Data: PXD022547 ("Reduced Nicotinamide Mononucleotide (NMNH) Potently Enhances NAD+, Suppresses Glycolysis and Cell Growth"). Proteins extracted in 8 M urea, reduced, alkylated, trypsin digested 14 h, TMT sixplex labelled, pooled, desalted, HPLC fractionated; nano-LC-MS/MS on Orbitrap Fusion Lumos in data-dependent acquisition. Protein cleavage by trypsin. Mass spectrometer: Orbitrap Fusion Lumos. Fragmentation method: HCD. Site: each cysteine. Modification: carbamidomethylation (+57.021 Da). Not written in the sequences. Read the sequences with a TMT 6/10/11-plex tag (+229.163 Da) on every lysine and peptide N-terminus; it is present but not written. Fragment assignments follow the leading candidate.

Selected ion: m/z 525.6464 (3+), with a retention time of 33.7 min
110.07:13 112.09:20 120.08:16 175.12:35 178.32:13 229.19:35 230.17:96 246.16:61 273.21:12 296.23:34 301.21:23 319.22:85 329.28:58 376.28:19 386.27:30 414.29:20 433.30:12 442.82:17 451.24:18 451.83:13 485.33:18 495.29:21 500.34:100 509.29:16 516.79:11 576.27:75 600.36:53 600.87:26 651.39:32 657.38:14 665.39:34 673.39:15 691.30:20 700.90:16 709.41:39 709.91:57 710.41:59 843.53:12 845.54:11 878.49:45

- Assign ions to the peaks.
  175.12: y(1)
246.16: y(2)
576.27: y(5)
691.30: y(6)
301.21: b(1)
414.29: b(2)
442.82: b(4)²⁺
500.34: b(5)²⁺
600.87: b(7)²⁺
665.39: b(8)²⁺
273.21: a(1)
112.09: Imm-R-NH3
230.17: intact tag

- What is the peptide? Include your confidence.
  1. ALKLN[+0.9840]SNEAR [firm, 99%]

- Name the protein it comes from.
  DNA-dependent protein kinase catalytic subunit (PRKDC, P78527), residues 3453 to 3462.

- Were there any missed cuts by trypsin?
  The missed-cleavage count is 1, with no cut after K3.